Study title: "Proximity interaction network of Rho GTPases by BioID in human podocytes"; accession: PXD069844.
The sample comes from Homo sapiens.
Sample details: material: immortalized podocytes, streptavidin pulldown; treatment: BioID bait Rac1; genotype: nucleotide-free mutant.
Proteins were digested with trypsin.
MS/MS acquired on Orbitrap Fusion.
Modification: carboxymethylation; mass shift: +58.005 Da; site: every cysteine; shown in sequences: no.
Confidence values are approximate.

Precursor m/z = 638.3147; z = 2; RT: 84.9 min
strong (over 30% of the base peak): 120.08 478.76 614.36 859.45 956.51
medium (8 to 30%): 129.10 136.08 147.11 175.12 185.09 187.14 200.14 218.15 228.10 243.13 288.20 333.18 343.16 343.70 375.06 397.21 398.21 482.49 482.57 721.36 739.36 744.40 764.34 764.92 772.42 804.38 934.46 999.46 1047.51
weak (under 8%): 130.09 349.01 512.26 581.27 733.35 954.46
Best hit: DGFPSGTPALN(+0.98)AK
Match probability: 99%
Molecular formula: C56H86N14O20
Mass error: +0.4 ppm
Explained intensity: 60%
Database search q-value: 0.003
Neutral mass: 1274.615 Da
Ions assigned: F immonium at 120.08, y10^2 at 478.76, y10 at 956.51, y6 at 614.36, y9 at 859.45, y1-H2O at 129.10, y2 at 218.15, y8 at 772.42, y3 at 333.18, PALN(+0.98) internal at 397.21, y1 at 147.11, PSGT internal at 343.16, PS internal at 185.09, y2-H2O at 200.14, y1-NH3 at 130.09